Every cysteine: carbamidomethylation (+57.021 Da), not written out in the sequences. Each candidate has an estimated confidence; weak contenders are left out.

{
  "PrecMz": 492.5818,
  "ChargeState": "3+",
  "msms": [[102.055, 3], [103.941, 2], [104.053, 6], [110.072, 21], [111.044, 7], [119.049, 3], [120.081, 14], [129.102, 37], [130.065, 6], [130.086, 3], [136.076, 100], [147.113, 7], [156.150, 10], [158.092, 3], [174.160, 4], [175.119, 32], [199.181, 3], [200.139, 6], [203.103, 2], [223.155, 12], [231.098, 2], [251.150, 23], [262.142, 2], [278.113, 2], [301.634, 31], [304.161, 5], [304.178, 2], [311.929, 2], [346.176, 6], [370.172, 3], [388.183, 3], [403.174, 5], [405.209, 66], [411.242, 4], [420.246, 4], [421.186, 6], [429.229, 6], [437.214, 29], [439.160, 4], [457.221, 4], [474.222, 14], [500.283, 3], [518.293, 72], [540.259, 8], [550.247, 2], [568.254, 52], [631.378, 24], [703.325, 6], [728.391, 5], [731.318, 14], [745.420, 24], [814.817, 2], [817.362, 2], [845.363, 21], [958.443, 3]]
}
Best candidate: HIADMYNLLTER, very high
Modifications: none; Elemental formula: C64H102N18O20S; Backbone bonds with an ion: 9 of 11; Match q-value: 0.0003
Peak identities:
y1 175.119
y2 304.161
y3 405.209
y4 518.293
y5 631.378
y6 745.420
b2 251.150
b4 437.214
b5 568.254
b6 731.318
b7 845.363
b8 958.443
y1-NH3 158.092
y3-NH3 388.183
y4-H2O 500.283
y6-NH3 728.391
b3-H2O 304.178
b5-H2O 550.247
a2 223.155
a5 540.259
a6 703.325
a7 817.362
TE-CO internal 203.103
TE internal 231.098
YN internal 278.113
imm(E) 102.055
imm(M) 104.053
imm(H) 110.072
imm(Y) 136.076

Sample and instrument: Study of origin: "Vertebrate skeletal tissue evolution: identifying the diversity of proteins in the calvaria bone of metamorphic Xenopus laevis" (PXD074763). The sample was obtained from Xenopus laevis. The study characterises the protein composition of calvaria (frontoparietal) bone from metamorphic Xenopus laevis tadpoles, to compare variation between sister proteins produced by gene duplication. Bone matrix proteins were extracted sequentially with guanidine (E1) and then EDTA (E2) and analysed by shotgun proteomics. Conditions of this sample: material: calvaria bone (frontoparietal); time: stage NF60 (metamorphic tadpole). Proteolysis was carried out with trypsin. The instrument used was Q Exactive HF-X. Charge deconvolution was applied to those fragments whose charge was readable.